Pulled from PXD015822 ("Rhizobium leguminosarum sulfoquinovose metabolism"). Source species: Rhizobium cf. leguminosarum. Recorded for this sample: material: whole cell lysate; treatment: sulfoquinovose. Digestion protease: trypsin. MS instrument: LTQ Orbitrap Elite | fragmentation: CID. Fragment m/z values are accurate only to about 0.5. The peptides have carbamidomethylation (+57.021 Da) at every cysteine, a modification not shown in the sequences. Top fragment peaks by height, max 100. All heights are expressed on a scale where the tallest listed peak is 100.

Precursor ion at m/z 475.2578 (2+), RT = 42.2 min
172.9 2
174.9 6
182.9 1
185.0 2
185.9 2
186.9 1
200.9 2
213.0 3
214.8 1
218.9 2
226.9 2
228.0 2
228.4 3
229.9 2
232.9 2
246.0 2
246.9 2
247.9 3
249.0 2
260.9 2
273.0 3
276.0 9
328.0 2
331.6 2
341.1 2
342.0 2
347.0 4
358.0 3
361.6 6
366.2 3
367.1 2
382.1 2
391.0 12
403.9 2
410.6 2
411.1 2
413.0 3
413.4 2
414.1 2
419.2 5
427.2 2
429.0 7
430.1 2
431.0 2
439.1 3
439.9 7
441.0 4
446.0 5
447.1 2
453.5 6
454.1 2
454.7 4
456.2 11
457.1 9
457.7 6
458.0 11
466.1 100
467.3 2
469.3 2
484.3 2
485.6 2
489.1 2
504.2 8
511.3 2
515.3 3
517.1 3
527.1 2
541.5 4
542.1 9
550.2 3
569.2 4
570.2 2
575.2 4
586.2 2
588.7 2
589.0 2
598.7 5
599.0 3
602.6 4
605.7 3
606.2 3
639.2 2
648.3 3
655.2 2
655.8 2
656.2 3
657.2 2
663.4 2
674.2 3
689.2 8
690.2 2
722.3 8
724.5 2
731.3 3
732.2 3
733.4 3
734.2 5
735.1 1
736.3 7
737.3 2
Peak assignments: y1 = 174.9; y2 = 276.0; a3 = 347.0; b3-NH3 = 358.0; y3 = 391.0; b4-NH3 = 429.0; b4-NH3 M+1 = 430.1; b4 = 446.0; precursor-H2O 2+ = 466.1; y4 = 504.2; b5-NH3 = 542.1; y5 = 575.2; b6-H2O = 656.2; b6 = 674.2; y6 = 722.3
Top candidate: QVFALDTR (confidence 0.98)
Modified residues: none
Monoisotopic mass: 948.5029 Da
Share of listed intensity explained: 42%
Cleavages seen: 6 of 7
Precursor neutral mass: 948.501 Da